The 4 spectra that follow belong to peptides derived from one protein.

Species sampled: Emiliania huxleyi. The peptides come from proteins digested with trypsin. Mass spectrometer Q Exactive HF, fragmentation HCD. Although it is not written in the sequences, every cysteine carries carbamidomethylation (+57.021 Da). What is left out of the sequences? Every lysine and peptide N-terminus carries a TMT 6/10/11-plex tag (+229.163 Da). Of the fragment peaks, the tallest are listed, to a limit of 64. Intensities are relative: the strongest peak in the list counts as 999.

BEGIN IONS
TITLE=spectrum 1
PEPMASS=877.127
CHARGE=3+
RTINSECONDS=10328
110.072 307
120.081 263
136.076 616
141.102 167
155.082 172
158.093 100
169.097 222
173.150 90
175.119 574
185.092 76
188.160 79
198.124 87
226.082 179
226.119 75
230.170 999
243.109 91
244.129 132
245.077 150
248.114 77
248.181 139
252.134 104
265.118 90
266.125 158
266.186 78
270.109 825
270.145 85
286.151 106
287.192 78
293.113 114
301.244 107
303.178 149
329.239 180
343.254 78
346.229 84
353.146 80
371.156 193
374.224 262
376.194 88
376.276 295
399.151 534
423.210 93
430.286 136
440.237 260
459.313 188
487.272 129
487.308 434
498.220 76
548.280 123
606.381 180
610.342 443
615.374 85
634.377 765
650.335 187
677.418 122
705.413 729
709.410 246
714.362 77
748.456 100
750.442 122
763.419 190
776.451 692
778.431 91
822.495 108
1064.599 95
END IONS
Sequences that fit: {"GSLFAAPGDEVYENQIVGIHQR": 0.99}
Assigned peaks: 230.170 -> intact tag | 270.109 -> PGD internal | 634.377 -> b4 | 705.413 -> b5 | 776.451 -> b6 | 136.076 -> immonium Y | 175.119 -> y1 | 399.151 -> PGDE internal | 610.342 -> y5 | 487.308 -> b3 | 110.072 -> immonium H | 120.081 -> immonium F | 374.224 -> b2 | 440.237 -> y3 | 709.410 -> y6 | 169.097 -> AP internal | 459.313 -> a3 | 606.381 -> a4 | 155.082 -> PG internal | 141.102 -> AP-CO internal | 266.125 -> HQ internal | 245.077 -> DE internal | 303.178 -> y2 | 677.418 -> a5 | 293.113 -> YE internal | 822.495 -> y7 | 286.151 -> y2-NH3 | 158.093 -> y1-NH3 | 748.456 -> a6 | 1064.599 -> y9 | 423.210 -> y3-NH3 | 243.109 -> NQ internal | 265.118 -> YE-CO internal | 346.229 -> a2 | 287.192 -> b1 | 498.220 -> PGDEV internal | 226.119 -> APG internal

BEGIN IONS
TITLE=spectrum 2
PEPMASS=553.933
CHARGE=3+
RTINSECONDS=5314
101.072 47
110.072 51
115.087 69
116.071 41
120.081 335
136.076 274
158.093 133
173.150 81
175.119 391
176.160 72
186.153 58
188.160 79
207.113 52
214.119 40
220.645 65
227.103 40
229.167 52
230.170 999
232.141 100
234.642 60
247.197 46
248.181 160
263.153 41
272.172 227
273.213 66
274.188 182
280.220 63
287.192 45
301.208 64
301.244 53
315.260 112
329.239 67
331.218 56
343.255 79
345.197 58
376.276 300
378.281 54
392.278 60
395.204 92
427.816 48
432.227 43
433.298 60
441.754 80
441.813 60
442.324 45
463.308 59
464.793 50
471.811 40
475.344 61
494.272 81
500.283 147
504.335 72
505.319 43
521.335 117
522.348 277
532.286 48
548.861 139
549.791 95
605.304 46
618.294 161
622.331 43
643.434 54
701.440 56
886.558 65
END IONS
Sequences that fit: {"DTGDADSFQVYGR": 0.99}
Assigned peaks: 230.170 -> intact tag | 175.119 -> y1 | 120.081 -> immonium F | 136.076 -> immonium Y | 618.294 -> b4 | 158.093 -> y1-NH3 | 232.141 -> y2 | 395.204 -> y3 | 494.272 -> y4 | 345.197 -> b1 | 101.072 -> immonium Q | 605.304 -> y5-NH3 | 622.331 -> y5

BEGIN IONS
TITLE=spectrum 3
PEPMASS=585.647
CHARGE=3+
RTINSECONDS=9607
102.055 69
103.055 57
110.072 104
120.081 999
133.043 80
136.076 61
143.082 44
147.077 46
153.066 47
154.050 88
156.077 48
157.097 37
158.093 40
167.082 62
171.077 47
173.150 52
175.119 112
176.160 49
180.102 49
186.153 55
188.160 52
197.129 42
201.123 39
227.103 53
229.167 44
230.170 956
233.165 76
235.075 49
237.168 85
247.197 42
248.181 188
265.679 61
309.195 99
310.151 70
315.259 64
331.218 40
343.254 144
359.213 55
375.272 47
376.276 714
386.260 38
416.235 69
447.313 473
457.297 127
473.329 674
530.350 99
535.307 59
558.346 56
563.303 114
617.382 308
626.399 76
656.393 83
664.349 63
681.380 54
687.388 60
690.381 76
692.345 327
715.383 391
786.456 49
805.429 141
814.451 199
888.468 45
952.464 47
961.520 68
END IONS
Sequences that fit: {"EGFELM[+15.9949]IGCPK": 0.98}
Assigned peaks: 120.081 -> immonium F | 230.170 -> intact tag | 376.276 -> y1 | 473.329 -> y2 | 692.345 -> b4 | 805.429 -> b5 | 563.303 -> b3 | 237.168 -> y2^2 | 133.043 -> immonium C(cam) | 690.381 -> y4 | 416.235 -> b2 | 102.055 -> immonium E | 664.349 -> a4 | 535.307 -> a3 | 359.213 -> b1 | 952.464 -> b6 | 888.468 -> b6-CH4SO | 331.218 -> a1
Likely interfering peptide: INEEVFISM[+15.9949]AK (3+), giving 447.313 -> y2 | 457.297 -> b2 | 681.380 -> y4 | 715.383 -> b4 | 814.451 -> b5 | 961.520 -> b6

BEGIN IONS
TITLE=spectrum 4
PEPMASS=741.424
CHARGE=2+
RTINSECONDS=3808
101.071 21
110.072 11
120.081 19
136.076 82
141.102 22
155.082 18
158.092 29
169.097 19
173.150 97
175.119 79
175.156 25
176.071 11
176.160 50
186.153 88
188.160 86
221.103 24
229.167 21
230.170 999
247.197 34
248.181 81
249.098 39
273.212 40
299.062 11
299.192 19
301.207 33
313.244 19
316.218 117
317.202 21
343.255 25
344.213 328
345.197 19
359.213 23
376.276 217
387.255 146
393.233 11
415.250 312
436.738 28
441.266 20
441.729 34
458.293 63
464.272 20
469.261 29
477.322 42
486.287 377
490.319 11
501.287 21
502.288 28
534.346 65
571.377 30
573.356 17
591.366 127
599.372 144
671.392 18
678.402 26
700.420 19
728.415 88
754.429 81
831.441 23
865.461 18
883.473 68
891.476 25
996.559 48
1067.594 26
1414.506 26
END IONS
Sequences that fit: {"NAAIEYGGTK": 0.99}
Assigned peaks: 230.170 -> intact tag | 486.287 -> b3 | 344.213 -> b1 | 415.250 -> b2 | 376.276 -> y1 | 387.255 -> a2 | 599.372 -> b4 | 591.366 -> y4 | 316.218 -> a1 | 728.415 -> b5 | 136.076 -> immonium Y | 754.429 -> y5 | 883.473 -> y6 | 534.346 -> y3 | 458.293 -> a3 | 996.559 -> y7 | 477.322 -> y2 | 571.377 -> a4 | 469.261 -> b3-NH3 | 1067.594 -> y8 | 891.476 -> b6 | 700.420 -> a5 | 865.461 -> y6-H2O | 573.356 -> y4-H2O

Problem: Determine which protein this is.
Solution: Putative mitochondrial elongation factor (EMIHUDRAFT_453823, R1CQF0).

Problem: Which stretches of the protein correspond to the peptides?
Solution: NAAIEYGGTK (56-65), DTGDADSFQVYGR (273-285), EGFELMIGCPK (300-310), GSLFAAPGDEVYENQIVGIHQR (432-453).

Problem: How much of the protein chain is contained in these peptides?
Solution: That is 56 of 507 residues, so 11%.